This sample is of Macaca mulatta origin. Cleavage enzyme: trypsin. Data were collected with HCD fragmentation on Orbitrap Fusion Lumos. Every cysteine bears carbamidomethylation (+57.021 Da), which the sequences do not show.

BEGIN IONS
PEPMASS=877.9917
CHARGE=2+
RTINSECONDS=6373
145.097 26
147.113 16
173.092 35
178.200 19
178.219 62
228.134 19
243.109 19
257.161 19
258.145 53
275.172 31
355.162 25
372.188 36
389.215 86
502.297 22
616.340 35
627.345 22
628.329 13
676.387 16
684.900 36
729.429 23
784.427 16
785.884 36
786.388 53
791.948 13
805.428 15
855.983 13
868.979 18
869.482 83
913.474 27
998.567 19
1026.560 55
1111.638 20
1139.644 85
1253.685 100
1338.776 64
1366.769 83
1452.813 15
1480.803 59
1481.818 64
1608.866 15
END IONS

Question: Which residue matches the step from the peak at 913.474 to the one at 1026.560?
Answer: Gap: 113.086 | Match: leucine or isoleucine (L/I) | Residue mass: 113.084

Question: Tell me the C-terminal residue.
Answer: K = lysine.

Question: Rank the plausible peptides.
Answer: TAVDQIREILNINQK (prob. 99%)

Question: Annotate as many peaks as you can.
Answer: y1+ at 147.11, y2+ at 275.17, y3+ at 389.22, y4+ at 502.30, y5+ at 616.34, y6+ at 729.43, y11++ at 684.90, y13++ at 791.95, b2+ at 173.09, b6+ at 628.33, b7+ at 784.43, b8+ at 913.47, b9+ at 1026.56, b10+ at 1139.64, b11+ at 1253.69, b11++ at 627.35, b12+ at 1366.77, b13+ at 1480.80, b14+ at 1608.87, y2-H2O+ at 257.16, y2-NH3+ at 258.15, y3-NH3+ at 372.19, y11-NH3++ at 676.39, a2+ at 145.10, a9+ at 998.57, a10+ at 1111.64, a12+ at 1338.78, a13+ at 1452.81, parent-H2O++ at 868.98, parent-NH3++ at 869.48, internal-LN at 228.13, internal-NQ at 243.11, b13+ 13C at 1481.82